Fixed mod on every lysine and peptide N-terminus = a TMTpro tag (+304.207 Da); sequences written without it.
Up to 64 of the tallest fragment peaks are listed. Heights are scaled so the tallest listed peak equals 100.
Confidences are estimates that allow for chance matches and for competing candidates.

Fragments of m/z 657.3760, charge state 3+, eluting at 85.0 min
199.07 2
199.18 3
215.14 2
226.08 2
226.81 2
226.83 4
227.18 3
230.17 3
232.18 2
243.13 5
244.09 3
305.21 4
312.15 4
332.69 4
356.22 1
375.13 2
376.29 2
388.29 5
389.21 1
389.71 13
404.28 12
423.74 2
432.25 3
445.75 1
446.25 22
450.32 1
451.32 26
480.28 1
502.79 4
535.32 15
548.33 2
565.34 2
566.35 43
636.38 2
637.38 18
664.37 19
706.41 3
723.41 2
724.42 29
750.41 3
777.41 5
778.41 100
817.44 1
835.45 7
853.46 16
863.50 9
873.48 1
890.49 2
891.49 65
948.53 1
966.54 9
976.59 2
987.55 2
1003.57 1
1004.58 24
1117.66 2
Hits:
1. VMENLLLESADK, probability 0.99
Mods: only the fixed ones; Formula: C74[13C]14H150N16[15N]4O27S; Theoretical neutral mass: 1969.1051 Da; Intensity explained: 83%; Backbone bonds with an ion: 11 of 11; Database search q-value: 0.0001; Observed mass: 1969.106 Da; Order not shown by the fragments: none
Peak assignments: y1 451.32; y2 566.35; y3 637.38; y4 724.42; y5 853.46; y6 966.54; b1 404.28; b2 535.32; b3 664.37; b4 778.41; b5 891.49; b6 1004.58; b7 1117.66; y2-H2O 548.33; y4-H2O 706.41; y5-H2O 835.45; y6-H2O 948.53; b5-H2O 873.48; b6-NH3 987.55; a1 376.29; a3 636.38; a4 750.41; a5 863.50; a6 976.59; internal LL-CO 199.18; internal LE-CO 215.14; internal EN-H2O 226.08; internal LL 227.18; internal LE 243.13; internal EN 244.09; internal LLE 356.22; internal MEN 375.13; cleaved tag 305.21

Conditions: Proteolytic enzyme: trypsin. These spectra were measured on Orbitrap Fusion Lumos.